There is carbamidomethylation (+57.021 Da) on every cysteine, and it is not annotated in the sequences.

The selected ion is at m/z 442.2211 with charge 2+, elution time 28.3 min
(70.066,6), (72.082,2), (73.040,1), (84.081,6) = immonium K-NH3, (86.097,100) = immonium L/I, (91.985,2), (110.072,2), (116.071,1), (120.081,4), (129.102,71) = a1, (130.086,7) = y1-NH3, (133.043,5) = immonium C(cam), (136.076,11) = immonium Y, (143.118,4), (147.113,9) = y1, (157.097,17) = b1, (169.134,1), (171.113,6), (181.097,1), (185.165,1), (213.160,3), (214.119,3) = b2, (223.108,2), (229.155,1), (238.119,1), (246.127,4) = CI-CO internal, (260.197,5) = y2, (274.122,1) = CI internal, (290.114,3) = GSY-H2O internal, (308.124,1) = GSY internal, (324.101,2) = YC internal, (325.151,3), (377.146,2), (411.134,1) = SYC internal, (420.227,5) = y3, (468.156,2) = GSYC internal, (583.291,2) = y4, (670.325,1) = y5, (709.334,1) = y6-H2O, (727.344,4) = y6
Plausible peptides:
- [Carbamyl]-LGSYCIK	high
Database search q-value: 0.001; Order not fixed by the main ion series: none

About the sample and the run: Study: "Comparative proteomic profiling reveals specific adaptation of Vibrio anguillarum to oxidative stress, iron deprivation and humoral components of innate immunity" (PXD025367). The study examines how the fish pathogen Vibrio anguillarum adapts its proteome to conditions mimicking vibriosis: growth phase, oxidative stress, iron limitation and exposure to salmon serum (complement). Cell pellets and secretomes were profiled by label-free proteomics. Conditions of this sample: organism: Vibrio anguillarum. The protease here was trypsin. Spectra were acquired by HCD fragmentation; the instrument was Q Exactive.